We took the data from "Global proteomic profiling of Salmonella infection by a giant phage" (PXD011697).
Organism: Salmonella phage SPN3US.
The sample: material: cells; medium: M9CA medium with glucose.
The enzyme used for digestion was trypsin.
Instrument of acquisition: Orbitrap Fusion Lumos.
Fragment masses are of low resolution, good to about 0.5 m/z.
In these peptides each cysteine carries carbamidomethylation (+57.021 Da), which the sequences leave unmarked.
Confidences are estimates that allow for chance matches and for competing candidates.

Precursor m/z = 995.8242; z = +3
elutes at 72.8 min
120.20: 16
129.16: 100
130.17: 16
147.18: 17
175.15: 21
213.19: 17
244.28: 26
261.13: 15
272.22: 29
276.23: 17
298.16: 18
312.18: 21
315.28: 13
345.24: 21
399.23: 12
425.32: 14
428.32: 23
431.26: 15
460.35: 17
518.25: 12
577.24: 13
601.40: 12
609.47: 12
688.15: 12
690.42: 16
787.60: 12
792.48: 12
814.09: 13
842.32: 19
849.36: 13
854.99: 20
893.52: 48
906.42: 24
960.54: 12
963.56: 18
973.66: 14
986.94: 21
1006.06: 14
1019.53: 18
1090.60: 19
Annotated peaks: 147.18 y1 +K | 261.13 y2 +N | 175.15 b4++ | 577.24 b6 +EV | 690.42 b7 +L | 129.16 y1-H2O | 460.35 b9++ or b5-H2O | 120.20 imm(F)
Candidates, best first:
  HGGPEVLQTVEFTPAEPAEHEIQVENK - 60%